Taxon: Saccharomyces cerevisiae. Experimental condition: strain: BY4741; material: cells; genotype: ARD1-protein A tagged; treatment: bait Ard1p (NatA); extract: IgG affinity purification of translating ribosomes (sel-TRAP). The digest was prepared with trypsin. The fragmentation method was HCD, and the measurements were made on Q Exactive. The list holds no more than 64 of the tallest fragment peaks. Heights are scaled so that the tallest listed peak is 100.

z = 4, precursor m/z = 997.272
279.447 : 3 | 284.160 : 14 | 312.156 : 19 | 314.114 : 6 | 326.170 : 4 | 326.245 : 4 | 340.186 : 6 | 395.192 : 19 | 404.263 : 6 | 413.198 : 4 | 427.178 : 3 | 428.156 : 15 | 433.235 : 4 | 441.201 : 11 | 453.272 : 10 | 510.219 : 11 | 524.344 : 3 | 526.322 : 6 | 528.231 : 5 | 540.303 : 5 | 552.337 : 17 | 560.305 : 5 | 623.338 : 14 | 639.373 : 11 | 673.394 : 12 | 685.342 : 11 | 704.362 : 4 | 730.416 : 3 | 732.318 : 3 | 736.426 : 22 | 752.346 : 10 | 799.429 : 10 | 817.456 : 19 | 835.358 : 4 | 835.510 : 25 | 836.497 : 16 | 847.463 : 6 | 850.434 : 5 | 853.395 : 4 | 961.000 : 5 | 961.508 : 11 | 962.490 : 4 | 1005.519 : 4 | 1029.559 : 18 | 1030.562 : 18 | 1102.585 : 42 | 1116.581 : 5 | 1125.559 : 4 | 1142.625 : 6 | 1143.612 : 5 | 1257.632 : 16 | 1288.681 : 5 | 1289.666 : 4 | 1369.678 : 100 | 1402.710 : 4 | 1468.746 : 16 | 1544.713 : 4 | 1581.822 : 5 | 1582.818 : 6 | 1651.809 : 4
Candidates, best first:
  VLIEAFGSPEVDPVDTIPVSPLELVPFYDQSIDTKR - 90%
Mods: none | Chemical formula: C183H285N41O58 | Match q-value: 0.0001 | Protein: Alpha-1,3-mannosyltransferase MNN1 (MNN1, P39106) | Position in protein: 64-99 | Protein's organism: Saccharomyces cerevisiae | Neutral mass: 3985.059 Da
Peak identities:
279.447 : 3 [?] | 284.160 : 14 [internal-PVS] | 312.156 : 19 [internal-VDP] | 314.114 : 6 [?] | 326.170 : 4 [internal-PEV] | 326.245 : 4 [b3+] | 340.186 : 6 [internal-PLE] | 395.192 : 19 [?] | 404.263 : 6 [y3+] | 413.198 : 4 [?] | 427.178 : 3 [?] | 428.156 : 15 [?] | 433.235 : 4 [?] | 441.201 : 11 [internal-PEVD] | 453.272 : 10 [internal-PLEL] | 510.219 : 11 [?] | 524.344 : 3 [?] | 526.322 : 6 [b5+] | 528.231 : 5 [?] | 540.303 : 5 [?] | 552.337 : 17 [internal-PLELV] | 560.305 : 5 [?] | 623.338 : 14 [internal-PVDTIP] | 639.373 : 11 [?] | 673.394 : 12 [b6+] | 685.342 : 11 [y11++] | 704.362 : 4 [?] | 730.416 : 3 [b7+] | 732.318 : 3 [?] | 736.426 : 22 [?] | 752.346 : 10 [?] | 799.429 : 10 [b8-H2O+] | 817.456 : 19 [b8+] | 835.358 : 4 [?] | 835.510 : 25 [?] | 836.497 : 16 [?] | 847.463 : 6 [y7+] | 850.434 : 5 [?] | 853.395 : 4 [?] | 961.000 : 5 [y16++] | 961.508 : 11 [y16++ M+1] | 962.490 : 4 [y8+] | 1005.519 : 4 [?] | 1029.559 : 18 [?] | 1030.562 : 18 [?] | 1102.585 : 42 [y19++] | 1116.581 : 5 [?] | 1125.559 : 4 [y9+] | 1142.625 : 6 [b11+] | 1143.612 : 5 [?] | 1257.632 : 16 [b12+] | 1288.681 : 5 [?] | 1289.666 : 4 [?] | 1369.678 : 100 [y11+] | 1402.710 : 4 [?] | 1468.746 : 16 [y12+] | 1544.713 : 4 [?] | 1581.822 : 5 [y13+] | 1582.818 : 6 [y13+ M+1] | 1651.809 : 4 [b16-H2O+]